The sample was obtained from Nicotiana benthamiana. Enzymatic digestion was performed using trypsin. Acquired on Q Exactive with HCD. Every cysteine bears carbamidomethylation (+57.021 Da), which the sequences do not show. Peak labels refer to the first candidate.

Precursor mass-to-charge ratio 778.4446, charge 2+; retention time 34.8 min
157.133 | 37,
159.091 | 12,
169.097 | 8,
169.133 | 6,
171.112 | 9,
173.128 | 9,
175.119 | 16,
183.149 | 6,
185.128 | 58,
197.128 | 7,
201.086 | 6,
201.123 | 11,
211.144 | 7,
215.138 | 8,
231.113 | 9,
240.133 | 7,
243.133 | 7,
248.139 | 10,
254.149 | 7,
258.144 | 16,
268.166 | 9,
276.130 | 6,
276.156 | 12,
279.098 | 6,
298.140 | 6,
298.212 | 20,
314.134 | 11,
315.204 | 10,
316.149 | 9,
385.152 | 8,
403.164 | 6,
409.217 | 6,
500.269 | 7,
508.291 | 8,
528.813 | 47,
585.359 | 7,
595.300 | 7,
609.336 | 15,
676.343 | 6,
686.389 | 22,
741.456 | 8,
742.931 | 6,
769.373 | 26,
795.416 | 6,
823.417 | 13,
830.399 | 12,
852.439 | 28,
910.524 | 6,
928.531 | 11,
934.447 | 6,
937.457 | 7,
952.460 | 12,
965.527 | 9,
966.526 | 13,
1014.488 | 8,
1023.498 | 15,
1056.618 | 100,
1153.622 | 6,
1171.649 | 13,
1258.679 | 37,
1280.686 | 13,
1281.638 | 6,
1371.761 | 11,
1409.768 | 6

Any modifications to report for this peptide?
No, none.

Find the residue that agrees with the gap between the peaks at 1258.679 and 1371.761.
Delta = 113.082; match: leucine or isoleucine (L/I) (residue mass 113.084).

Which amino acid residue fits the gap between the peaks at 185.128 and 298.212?
Gap: 113.084 | Match: leucine or isoleucine (L/I) | Residue mass: 113.084

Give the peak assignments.
276.156 = y2 +EK; 585.359 = y5 +PLV; 741.456 = y6 +R; 1056.618 = y9 +PAF; 528.813 = y9^2; 1171.649 = y10 +D; 1258.679 = y11 +S; 1371.761 = y12 +L; 686.389 = y12^2; 742.931 = y13^2 +L; 185.128 = b2 +AL; 298.212 = b3 +L; 500.269 = b5 +SD; 1409.768 = b13; 258.144 = y2-H2O; 1153.622 = y10-H2O; 157.133 = a2; 169.097 = internal PA; 173.128 = internal LS-CO; 183.149 = internal PL-CO; 201.123 = internal LS; 211.144 = internal PL; 298.140 = internal LSD-H2O; 316.149 = internal LSD

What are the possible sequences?
ALLSDPAFRPLVEK (confident, 99%)

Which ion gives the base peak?
The ion y9 accounts for m/z 1056.618: the last 9 residues (PAFRPLVEK), charge 1+.

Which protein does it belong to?
L-ascorbate peroxidase 2, cytosolic (LOC104221831, A0A1U7VTQ1, Nicotiana sylvestris), residues 210 to 223 (shared; other genes: 2).

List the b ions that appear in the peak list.
b2, b3, b5 and b13.